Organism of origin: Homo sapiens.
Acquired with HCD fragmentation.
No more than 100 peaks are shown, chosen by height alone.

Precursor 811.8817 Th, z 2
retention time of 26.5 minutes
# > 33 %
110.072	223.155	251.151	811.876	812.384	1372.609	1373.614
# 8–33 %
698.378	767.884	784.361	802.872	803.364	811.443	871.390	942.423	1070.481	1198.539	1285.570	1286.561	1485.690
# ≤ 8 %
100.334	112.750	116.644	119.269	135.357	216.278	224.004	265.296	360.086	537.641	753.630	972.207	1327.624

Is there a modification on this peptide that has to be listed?
No, there is none to report.

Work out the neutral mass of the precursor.
1621.749 Da, obtained as 2 × (m/z − 1.00728).

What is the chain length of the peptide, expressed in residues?
15 residues long.

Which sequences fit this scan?
HLSSQQASGQSYSSR, very strong

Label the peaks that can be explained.
110.072 (imm(H)); 223.155 (a(2)); 251.151 (b(2)); 784.361 (y(7)); 802.872 (precursor-18(2+)); 803.364 (precursor-17(2+)); 811.876 (precursor(2+)); 812.384 (precursor(2+) isotope); 871.390 (y(8)); 942.423 (y(9)); 1070.481 (y(10)); 1198.539 (y(11)); 1285.570 (y(12)); 1372.609 (y(13)); 1373.614 (y(13) isotope); 1485.690 (y(14))